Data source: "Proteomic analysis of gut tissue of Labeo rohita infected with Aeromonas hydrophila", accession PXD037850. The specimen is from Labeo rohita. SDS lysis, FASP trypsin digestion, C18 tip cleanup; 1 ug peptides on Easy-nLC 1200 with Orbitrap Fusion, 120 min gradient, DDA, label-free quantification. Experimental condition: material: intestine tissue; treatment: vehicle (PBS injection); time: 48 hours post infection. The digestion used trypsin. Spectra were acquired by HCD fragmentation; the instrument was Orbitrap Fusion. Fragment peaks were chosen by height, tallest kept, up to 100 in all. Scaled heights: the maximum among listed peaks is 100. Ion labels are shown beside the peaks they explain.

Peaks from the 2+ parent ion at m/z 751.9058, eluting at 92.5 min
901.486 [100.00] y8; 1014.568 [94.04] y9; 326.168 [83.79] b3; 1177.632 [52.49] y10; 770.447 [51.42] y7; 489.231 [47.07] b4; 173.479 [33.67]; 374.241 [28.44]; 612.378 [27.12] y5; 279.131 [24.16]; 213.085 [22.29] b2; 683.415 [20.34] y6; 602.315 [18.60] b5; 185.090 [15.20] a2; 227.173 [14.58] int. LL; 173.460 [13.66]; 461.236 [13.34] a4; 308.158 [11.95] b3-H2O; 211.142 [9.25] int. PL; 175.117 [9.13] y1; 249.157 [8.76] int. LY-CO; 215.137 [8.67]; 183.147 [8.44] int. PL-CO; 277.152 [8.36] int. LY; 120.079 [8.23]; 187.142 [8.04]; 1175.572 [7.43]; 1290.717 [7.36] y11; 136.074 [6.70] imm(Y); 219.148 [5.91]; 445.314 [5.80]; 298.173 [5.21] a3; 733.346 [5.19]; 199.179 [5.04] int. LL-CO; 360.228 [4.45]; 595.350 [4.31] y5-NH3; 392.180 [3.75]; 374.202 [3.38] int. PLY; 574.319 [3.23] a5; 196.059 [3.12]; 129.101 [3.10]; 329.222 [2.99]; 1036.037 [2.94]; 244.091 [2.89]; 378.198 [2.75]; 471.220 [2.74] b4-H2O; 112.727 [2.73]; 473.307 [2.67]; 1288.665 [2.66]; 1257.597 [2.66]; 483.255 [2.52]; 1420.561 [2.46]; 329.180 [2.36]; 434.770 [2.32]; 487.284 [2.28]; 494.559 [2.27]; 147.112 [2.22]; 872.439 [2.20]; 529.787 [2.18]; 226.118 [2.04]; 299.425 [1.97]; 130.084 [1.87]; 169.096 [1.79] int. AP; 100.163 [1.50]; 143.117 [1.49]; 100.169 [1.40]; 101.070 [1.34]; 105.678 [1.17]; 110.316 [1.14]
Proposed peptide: DPLYIMSAPNLLR
Probability correct: 99%
Modified residues: none; Elemental formula: C68H111N17O19S; Error: +0.5 ppm; Cleavages seen: 8 of 12; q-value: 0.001; Measured neutral mass: 1501.797 Da; Order not fixed by the main ion series: D1-P2, P9-L12